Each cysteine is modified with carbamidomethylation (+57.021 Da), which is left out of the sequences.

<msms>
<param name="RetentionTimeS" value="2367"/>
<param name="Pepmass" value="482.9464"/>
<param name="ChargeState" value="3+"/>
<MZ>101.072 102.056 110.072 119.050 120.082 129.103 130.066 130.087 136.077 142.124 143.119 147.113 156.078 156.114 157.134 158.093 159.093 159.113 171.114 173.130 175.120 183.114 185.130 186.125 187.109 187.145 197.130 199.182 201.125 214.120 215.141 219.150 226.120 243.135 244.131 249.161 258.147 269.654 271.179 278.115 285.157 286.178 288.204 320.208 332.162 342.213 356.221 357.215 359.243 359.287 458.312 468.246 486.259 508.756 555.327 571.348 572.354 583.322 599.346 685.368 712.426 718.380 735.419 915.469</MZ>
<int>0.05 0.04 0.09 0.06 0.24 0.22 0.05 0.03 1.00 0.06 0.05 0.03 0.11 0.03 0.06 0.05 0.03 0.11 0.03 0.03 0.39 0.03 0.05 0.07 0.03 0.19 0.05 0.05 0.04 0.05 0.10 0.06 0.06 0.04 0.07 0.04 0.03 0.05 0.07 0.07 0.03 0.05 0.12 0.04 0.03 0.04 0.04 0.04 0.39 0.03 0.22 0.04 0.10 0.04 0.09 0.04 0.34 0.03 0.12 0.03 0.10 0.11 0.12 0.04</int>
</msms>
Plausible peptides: {"LDKELLYNVALR": "near certain"}
Elemental formula: C66H111N17O19
Precursor mass error: -4.7 ppm
Intensity explained: 65%
Backbone bonds with an ion: 9 of 11
Identified fragments:
175.120 y1
288.204 y2
359.243 y3
458.312 y4
572.354 y5
735.419 y6
357.215 b3
486.259 b4
599.346 b5
712.426 b6
158.093 y1-NH3
271.179 y2-NH3
342.213 y3-NH3
555.327 y5-NH3
468.246 b4-H2O
201.125 a2
571.348 a5
143.119 VA-CO internal
157.134 AL-CO internal
171.114 VA internal
185.130 AL internal
186.125 NV-CO internal
214.120 NV internal
215.141 EL-CO internal
243.135 EL internal
244.131 DK internal
258.147 KE internal
278.115 YN internal
285.157 NVA internal
356.221 ELL internal
102.056 imm(E)
136.077 imm(Y)

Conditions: Proteins were digested with trypsin. Fragmentation was carried out by HCD, with Q Exactive HF as the instrument.